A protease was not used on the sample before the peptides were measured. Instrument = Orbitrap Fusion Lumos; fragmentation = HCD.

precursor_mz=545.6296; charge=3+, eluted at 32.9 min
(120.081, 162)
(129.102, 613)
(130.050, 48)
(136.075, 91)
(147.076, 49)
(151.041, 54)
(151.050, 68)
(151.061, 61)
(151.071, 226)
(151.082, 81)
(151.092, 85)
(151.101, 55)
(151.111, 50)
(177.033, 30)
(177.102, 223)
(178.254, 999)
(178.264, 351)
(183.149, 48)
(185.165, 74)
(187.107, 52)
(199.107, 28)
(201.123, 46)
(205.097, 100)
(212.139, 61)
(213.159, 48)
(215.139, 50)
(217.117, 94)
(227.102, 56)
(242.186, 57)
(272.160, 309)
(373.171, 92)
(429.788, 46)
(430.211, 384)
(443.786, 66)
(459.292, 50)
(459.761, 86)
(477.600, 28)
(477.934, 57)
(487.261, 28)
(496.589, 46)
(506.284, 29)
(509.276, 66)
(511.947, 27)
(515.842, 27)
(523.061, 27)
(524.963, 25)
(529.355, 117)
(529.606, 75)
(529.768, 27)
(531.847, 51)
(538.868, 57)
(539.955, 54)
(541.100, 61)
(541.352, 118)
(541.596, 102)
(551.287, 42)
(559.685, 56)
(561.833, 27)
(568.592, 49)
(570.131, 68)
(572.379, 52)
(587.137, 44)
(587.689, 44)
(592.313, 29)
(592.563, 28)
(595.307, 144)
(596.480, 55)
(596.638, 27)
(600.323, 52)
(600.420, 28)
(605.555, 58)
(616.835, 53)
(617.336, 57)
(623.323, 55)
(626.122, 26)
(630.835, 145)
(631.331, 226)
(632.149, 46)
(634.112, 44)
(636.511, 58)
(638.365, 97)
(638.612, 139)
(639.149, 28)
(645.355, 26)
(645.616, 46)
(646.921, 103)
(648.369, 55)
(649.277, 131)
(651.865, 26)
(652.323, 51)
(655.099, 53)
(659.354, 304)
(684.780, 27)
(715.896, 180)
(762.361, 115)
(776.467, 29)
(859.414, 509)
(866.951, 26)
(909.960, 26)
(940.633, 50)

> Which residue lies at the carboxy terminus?
T (threonine).

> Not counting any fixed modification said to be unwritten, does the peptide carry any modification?
Modifications to report: none.

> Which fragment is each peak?
649.277,y5
762.361,y6 +L
859.414,y7 +P
430.211,y7²⁺
595.307,y10²⁺ +TTK
659.354,y11²⁺ +K
715.896,y12²⁺ +I
477.600,y12³⁺
205.097,b2 +GF
648.369,b6
776.467,b7 +K
373.171,y6-NH3²⁺
177.102,a2
539.955,parent-NH3³⁺
459.292,int(KTTK)
120.081,immonium F

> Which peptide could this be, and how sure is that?
GFIKTTKPLDREET (very strong)